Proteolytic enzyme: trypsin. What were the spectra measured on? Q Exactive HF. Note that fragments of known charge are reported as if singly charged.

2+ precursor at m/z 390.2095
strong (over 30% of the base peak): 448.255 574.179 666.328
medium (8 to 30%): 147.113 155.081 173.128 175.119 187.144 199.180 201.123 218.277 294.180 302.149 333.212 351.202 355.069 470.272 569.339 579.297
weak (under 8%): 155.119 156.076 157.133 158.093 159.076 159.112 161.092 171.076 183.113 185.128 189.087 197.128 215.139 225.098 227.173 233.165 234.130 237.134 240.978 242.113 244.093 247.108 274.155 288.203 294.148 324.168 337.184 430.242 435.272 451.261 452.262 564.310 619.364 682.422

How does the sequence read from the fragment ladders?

Charge 2+ and m/z 390.2095 put the neutral mass of the precursor at 778.404 Da.

The y ions, taken from the C-terminus, build up from water plus a proton (19.018):
y1 147.113: +128.095 = K
y2 294.180: +147.067 = F
y3 351.202: +57.022 = G
y4 448.255: +97.053 = P
y5 579.297: +131.042 = M
y6 666.328: +87.031 = S
From the end of the y ladder to the whole peptide (MH+): 113.08 = L/I

The peptide matched here is ISMPGFK; its mass is calculated as 778.405 Da. Note that the steps do not separate L from I.

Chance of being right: 0.99
Interpreted peaks:
147.113 y1
173.128 a2
183.113 b2-H2O
201.123 b2
294.180 y2
302.149 int. PGF
351.202 y3
430.242 y4-H2O
448.255 y4
579.297 y5
666.328 y6